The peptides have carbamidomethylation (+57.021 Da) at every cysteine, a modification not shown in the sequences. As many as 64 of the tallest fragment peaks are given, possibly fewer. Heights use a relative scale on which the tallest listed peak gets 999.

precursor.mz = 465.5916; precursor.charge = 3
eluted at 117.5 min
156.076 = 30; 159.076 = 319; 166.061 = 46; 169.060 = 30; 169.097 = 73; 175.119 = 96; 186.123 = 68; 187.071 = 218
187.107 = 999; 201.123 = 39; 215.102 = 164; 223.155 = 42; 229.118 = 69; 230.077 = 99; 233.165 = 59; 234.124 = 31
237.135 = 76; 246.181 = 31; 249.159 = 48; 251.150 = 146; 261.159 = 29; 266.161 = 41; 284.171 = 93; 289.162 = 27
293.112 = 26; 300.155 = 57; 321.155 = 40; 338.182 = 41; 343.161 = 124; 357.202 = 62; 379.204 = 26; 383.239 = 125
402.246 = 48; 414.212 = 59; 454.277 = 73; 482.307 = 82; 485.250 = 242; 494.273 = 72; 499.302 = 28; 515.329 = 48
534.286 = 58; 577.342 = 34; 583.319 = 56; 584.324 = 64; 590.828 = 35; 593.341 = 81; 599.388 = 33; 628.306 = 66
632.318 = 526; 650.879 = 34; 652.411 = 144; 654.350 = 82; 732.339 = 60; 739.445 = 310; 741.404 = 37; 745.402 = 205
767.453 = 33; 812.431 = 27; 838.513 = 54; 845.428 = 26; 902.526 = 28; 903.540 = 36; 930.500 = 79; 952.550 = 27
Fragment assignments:
ion	m/z
y2 +VK	246.181
y3 +H	383.239
y4 +V	482.307
y6 +GI	652.411
y7 +S	739.445
y8 +V	838.513
y9 +N	952.550
y11^2 +LD	590.828
b2 +DV	215.102
a2	187.107
LDN internal	343.161
Interpretation: DVLDNVSGIVHVK 0.99
Modified residues: none; Elemental formula: C61H103N17O20; Calculated mass: 1393.7565 Da; Matched intensity: 34%; Bond coverage: 8 of 12; Order not shown by the fragments: D1-V2, L3-D4, G8-I9, V12-K13
Probable co-eluting peptide: DAGQSVFHLHLHLIGGR/4 at m/z 465.00, with y1 175.119, b2 187.071, y3 289.162, y4 402.246, y5 515.329, y8 902.526

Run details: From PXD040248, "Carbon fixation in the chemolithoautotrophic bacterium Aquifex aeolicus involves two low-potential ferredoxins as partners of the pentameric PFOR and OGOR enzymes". Derived from Aquifex aeolicus. The sample: strain: VF5; material: cells; medium: SME mineral medium with thiosulfate under H2/CO2; time: late exponential phase; extract: total protein extract (5% SDS), S-Trap digestion. The peptides result from digestion with trypsin. Which instrument and fragmentation? Q Exactive and HCD.